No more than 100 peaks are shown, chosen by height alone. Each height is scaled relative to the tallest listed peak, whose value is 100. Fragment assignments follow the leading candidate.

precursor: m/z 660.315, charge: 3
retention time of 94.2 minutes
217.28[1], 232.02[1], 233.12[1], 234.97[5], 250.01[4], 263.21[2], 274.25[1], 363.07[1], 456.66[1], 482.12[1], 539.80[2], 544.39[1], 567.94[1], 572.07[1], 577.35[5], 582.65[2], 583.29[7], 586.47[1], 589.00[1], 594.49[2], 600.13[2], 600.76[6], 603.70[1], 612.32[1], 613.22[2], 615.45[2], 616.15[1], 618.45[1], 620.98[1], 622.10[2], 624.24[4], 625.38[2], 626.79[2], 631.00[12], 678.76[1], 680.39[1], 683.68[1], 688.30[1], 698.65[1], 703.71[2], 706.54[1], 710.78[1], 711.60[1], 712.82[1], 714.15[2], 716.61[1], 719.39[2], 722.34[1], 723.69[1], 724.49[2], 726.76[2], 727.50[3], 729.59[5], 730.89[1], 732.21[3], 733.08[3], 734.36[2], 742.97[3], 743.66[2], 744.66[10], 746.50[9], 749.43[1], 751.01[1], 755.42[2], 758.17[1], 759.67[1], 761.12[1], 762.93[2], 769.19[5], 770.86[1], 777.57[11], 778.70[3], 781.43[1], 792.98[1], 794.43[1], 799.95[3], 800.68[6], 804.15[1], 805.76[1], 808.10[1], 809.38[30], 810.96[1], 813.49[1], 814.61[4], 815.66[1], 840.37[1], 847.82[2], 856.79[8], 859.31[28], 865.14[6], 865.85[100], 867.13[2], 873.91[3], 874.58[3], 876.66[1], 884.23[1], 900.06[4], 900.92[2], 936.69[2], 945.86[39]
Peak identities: 250.01 is y2 +C(cam)A, 626.79 is y10^2, 777.57 is y13^2 +TSI, 859.31 is y14^2 +Y, 263.21 is b2 +DF, 744.66 is b12^2, 809.38 is b13^2 +E, 865.85 is b14^2 +L, 945.86 is b15^2 +C(cam), 631.00 is b15^3
Rank 1: DFYTSITRARFEELC(cam)A - high, 99%
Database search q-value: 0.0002 | Measured neutral mass: 1977.923 Da | Order not fixed by the main ion series: D1-F2, T4-I6, T7-E12

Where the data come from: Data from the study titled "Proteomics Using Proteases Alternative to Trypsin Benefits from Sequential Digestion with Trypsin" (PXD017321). Sample origin: Schizosaccharomyces pombe OY26. Sample conditions: strain: oy26; material: whole cell lysate; extract: in-gel digest with AspN. Proteins were proteolysed with Asp-N. The fragmentation method was CID, and the measurements were made on LTQ Orbitrap Elite. Fragment tolerance: 0.5 m/z.